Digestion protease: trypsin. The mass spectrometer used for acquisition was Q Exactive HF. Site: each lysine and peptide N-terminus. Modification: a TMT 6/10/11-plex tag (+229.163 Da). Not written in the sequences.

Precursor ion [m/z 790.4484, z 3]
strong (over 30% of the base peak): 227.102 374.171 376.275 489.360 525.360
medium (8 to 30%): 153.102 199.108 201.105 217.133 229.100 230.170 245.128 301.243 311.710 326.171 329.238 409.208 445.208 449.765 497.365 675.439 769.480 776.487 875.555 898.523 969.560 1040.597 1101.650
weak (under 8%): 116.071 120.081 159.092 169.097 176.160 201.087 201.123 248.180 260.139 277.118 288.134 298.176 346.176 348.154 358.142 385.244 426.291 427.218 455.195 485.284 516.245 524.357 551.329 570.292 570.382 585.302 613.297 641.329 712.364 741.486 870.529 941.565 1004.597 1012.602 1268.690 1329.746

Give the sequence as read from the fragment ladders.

For precursor m/z 790.4484 and charge 3+: neutral mass 2368.323 Da.

y ions read from the C-terminal end; the starting point is water plus a proton (19.018):
y1 376.275: +357.257 = K(+229.16)
y2 489.360: +113.085 = L/I
y3 675.439: +186.079 = W
y4 776.487: +101.048 = T
y5 875.555: +99.068 = V
y6 1004.597: +129.042 = E
y7 1101.650: +97.053 = P
y9 1329.746: +228.096 = a gap that fits D + L/I, or E + V, or M + P, or N + N (order open)
From the last y ion to the whole peptide (MH+): 1039.58 = an unassigned stretch

Beginning at a proton (1.007), read the b ions from the N-terminus:
b1 329.238: +328.231 = V with the terminal +229.16
b2 426.291: +97.053 = P
b3 525.360: +99.069 = V
b5 769.480: +244.120 = a gap that fits F + P, or L/I + M (order open)
b6 898.523: +129.043 = E
b7 969.560: +71.037 = A
b8 1040.597: +71.037 = A
b10 1268.690: +228.093 = a gap that fits D + L/I, or E + V, or M + P, or N + N (order open)

Partial sequence: VPV[gap 244.120]EAA[gap 228.093]PEVTWLK. Any L could be I.

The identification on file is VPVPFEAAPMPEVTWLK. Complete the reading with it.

PF weighs 244.121, for the gap of 244.120.
PM weighs 228.093, for the gap of 228.093.
Calculated mass 2368.327 Da; observed 2368.323 Da.

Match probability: 0.99
What each peak is:
y1+: 376.275
y2+: 489.360
y3+: 675.439
y4+: 776.487
y5+: 875.555
y6+: 1004.597
y7+: 1101.650
y7++: 551.329
y9+: 1329.746
b1+: 329.238
b2+: 426.291
b3+: 525.360
b5+: 769.480
b6+: 898.523
b7+: 969.560
b8+: 1040.597
b10+: 1268.690
a1+: 301.243
a3+: 497.365
a5+: 741.486
a6+: 870.529
a7+: 941.565
a8+: 1012.602
internal AP: 169.097
internal PE-CO: 199.108
internal EA: 201.087
internal PM-CO: 201.105
internal VT: 201.123
internal PF-CO: 217.133
internal PE: 227.102
internal PM: 229.100
internal PF: 245.128
internal TW-CO: 260.139
internal FE: 277.118
internal TW: 288.134
internal PEV: 326.171
internal FEA: 348.154
internal MPE: 358.142
internal PFE: 374.171
internal PEVT: 427.218
internal PFEA: 445.208
internal PMPE: 455.195
internal EVTW: 516.245
internal PVPFE: 570.292
internal PEVTW: 613.297
internal PVPFEA: 641.329
F immonium: 120.081
W immonium: 159.092
intact tag: 230.170